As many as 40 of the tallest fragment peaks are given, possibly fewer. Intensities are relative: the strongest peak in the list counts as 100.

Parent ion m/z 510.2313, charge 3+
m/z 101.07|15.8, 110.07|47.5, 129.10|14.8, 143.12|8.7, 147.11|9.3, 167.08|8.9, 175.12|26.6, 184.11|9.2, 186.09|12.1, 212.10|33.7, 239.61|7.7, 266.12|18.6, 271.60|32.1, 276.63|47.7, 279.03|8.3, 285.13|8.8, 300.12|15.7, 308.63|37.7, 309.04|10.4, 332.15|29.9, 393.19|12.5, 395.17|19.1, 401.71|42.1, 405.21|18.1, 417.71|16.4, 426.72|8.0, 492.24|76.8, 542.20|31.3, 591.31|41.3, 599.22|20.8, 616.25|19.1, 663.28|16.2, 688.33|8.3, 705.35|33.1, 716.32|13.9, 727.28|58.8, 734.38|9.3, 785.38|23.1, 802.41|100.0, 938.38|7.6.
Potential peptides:
#1 HQEM[+15.9949]GQPNVSTER (confidence 99%)
Modifications: oxidation on M4 | Calculated mass: 1527.6736 Da | Mass error: -1.0 ppm | Intensity explained: 74% | Bonds covered: 10 of 12 | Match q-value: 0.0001 | Residues the ladder does not order: H1-Q2, T11-E12
Peak assignments: y1+ 175.12, y3+ 405.21, y4+ 492.24, y5+ 591.31, y6+ 705.35, y7+ 802.41, y7++ 401.71, b2+ 266.12, b3+ 395.17, b4+ 542.20, b4++ 271.60, b5+ 599.22, b5++ 300.12, b6+ 727.28, b8+ 938.38, y6-NH3+ 688.33, y7-NH3+ 785.38, y7-NH3++ 393.19, b6-CH4SO+ 663.28, int. PN-CO 184.11, int. GQ 186.09, int. PN 212.10, immonium Q 101.07, immonium H 110.07

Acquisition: Proteins were proteolysed with trypsin. Instrument: Orbitrap Exploris 480 (fragmentation by HCD).